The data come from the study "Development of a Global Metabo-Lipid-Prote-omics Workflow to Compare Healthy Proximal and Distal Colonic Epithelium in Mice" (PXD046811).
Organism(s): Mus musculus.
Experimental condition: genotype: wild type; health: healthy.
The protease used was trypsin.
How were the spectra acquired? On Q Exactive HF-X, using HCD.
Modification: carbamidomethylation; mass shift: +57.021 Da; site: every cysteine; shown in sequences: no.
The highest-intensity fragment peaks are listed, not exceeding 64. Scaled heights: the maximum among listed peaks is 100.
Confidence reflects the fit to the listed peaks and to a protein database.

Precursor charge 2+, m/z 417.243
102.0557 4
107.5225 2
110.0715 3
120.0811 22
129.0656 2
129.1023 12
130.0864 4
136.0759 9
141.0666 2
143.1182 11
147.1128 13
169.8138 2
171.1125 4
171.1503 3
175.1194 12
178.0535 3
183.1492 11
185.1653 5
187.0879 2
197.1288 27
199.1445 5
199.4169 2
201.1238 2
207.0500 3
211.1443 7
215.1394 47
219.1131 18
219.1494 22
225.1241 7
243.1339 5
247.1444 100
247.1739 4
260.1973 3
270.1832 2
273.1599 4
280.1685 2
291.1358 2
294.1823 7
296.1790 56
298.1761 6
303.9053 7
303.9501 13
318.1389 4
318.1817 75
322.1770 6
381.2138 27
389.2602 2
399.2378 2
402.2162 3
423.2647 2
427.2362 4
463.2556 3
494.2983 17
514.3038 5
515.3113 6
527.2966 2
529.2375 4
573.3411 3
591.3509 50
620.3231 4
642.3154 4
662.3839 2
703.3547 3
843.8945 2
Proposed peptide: ELPLSFK 50% / ELPISFK 50%
Ions assigned, taking the likeliest candidate:
147.11 y1
294.18 y2
381.21 y3
494.30 y4
591.35 y5
296.18 y5(2+)
243.13 b2
129.10 y1-H2O
130.09 y1-NH3
573.34 y5-H2O
225.12 b2-H2O
322.18 b3-H2O
102.06 a1
215.14 a2
280.17 internal PLS-H2O
298.18 internal PLS
120.08 immonium F